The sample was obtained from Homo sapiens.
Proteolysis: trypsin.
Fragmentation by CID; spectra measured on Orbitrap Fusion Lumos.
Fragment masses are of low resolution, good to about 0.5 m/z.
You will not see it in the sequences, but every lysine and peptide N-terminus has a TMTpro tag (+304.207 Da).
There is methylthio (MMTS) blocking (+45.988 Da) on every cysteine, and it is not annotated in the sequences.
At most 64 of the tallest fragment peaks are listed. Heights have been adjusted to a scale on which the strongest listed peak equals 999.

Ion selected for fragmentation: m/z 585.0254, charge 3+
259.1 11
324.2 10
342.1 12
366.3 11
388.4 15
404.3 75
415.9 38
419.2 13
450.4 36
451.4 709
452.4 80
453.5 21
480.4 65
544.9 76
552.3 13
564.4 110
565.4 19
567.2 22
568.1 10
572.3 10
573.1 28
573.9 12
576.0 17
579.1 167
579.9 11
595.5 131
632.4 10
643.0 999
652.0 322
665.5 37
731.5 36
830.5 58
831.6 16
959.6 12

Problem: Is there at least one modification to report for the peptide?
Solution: No, none.

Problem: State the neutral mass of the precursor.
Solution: Using (m/z − 1.00728) × 3, the mass is 1752.054 Da.

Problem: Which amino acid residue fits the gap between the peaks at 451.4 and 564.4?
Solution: The spacing of 113.0 matches leucine or isoleucine (L/I), whose residue mass is 113.1.

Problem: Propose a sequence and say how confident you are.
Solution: VVEVVEETIK
ID confidence: 0.99
Runners-up: none found

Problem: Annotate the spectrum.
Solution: 451.4 y1 | 564.4 y2 | 665.5 y3 | 404.3 b1 | 632.4 b3 | 731.5 b4 | 830.5 b5 | 415.9 b5^2 | 959.6 b6 | 480.4 b6^2 | 544.9 b7^2 | 595.5 b8^2 | 652.0 b9^2 | 643.0 b9-H2O^2 | 579.1 precursor-H2O^3 | 452.4 y1 M+1 | 565.4 y2 M+1 | 831.6 b5 M+1

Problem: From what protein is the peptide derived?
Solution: Threonylcarbamoyladenosine tRNA methylthiotransferase (CDKAL1, Q5VV42), residues 163 to 172.

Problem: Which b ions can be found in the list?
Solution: b1, b3, b4, b5, b6, b7, b8 and b9.

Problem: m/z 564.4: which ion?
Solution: The ion y2 accounts for m/z 564.4: the last 2 residues (IK), charge 1+.

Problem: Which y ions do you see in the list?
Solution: y1, y2 and y3.